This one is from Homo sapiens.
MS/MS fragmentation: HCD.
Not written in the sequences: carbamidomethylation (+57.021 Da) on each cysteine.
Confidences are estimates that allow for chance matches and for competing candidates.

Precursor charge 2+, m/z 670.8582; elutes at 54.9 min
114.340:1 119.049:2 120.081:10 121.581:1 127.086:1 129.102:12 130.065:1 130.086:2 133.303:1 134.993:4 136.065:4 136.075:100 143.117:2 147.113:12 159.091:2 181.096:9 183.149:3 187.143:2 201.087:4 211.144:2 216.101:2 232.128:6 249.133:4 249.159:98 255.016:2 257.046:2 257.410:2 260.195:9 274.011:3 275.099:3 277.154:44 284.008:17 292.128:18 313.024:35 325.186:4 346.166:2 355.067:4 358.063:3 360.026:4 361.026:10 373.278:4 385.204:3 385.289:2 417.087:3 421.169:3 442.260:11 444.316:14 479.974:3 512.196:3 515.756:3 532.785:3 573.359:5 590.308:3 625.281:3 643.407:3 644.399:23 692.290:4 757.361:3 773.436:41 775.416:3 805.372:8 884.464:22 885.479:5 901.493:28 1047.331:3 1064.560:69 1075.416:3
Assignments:
| m/z | ion |
|---|---|
| 129.102 | y1-H2O |
| 130.086 | y1-NH3 |
| 136.075 | imm. Y |
| 147.113 | y1 |
| 201.087 | int. EA |
| 249.159 | a2 |
| 260.195 | y2 |
| 277.154 | b2 |
| 292.128 | int. YQ |
| 373.278 | y3 |
| 385.204 | int. AEAL |
| 421.169 | int. YQE |
| 444.316 | y4 |
| 532.785 | y9++ |
| 573.359 | y5 |
| 644.399 | y6 |
| 773.436 | y7 |
| 884.464 | y8-NH3 |
| 901.493 | y8 |
| 1064.560 | y9 |
Ranking:
* YLYQEAEALLK (prob. 99%)
Modifications: none; Share of listed intensity explained: 71%; From protein: Protein ripply2 (RIPPLY2, Q5TAB7); Position in protein: 91-101; Taxon: Homo sapiens